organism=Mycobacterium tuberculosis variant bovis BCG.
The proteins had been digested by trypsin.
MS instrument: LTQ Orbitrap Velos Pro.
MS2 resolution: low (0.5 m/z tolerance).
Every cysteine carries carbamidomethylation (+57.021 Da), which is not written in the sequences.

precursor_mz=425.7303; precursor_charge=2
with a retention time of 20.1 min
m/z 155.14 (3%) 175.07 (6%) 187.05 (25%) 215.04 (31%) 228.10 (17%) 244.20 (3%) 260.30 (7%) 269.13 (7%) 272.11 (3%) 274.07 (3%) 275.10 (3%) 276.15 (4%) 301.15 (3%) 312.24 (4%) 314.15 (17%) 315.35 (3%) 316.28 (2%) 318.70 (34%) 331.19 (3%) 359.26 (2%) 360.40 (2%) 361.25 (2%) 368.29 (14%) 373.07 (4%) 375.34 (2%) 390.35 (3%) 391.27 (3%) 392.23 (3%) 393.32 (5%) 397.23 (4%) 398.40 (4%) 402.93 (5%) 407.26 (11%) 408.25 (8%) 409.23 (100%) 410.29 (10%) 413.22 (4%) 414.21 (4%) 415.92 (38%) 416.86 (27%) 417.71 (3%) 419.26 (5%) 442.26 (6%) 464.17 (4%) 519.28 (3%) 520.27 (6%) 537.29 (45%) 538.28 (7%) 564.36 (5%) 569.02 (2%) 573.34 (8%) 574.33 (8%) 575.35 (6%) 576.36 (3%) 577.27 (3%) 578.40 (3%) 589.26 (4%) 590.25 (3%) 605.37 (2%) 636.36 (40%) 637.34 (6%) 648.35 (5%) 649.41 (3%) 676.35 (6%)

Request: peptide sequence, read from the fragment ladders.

The precursor is at m/z 425.7303, its charge is 2+, and its neutral mass is 849.446 Da.

y series from the C-terminal end, starting value H2O + H+ (19.018):
y1 175.07: +156.05 = R
y2 312.24: +137.17 = H
y3 409.23: +96.99 = P
y4 537.29: +128.06 = K/Q
y5 636.36: +99.07 = V
MH+ minus the last y ion: 214.09 = a gap consistent with D + V, or L/I + T

From the N-terminus, the b series, with one proton (1.007) as its origin:
b2 215.04: +214.03 = a gap consistent with D + V, or L/I + T
b3 314.15: +99.11 = V
b4 442.26: +128.11 = K/Q
b6 676.35: +234.09 = a gap consistent with A + Y, or F + S, or H + P, or M(+15.99) + S
The whole peptide (MH+ - H2O) lies 156.09 above the last b ion, matching R

Together the steps give [gap 214.03]V(K/Q)PHR, with each open stretch written as its mass.

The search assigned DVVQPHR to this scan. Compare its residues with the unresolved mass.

214.03: DV, 214.095 by calculation
Total: 849.446 Da calculated, 849.446 Da from the precursor.

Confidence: near certain, 99%
Fragment annotation:
m/z 175.07: y1
m/z 187.05: a2
m/z 215.04: b2
m/z 312.24: y2
m/z 314.15: b3
m/z 318.70: y5^2
m/z 368.29: y6^2
m/z 409.23: y3
m/z 410.29: y3 isotope
m/z 442.26: b4
m/z 520.27: y4-NH3
m/z 537.29: y4
m/z 538.28: y4 isotope
m/z 636.36: y5
m/z 637.34: y5 isotope
m/z 676.35: b6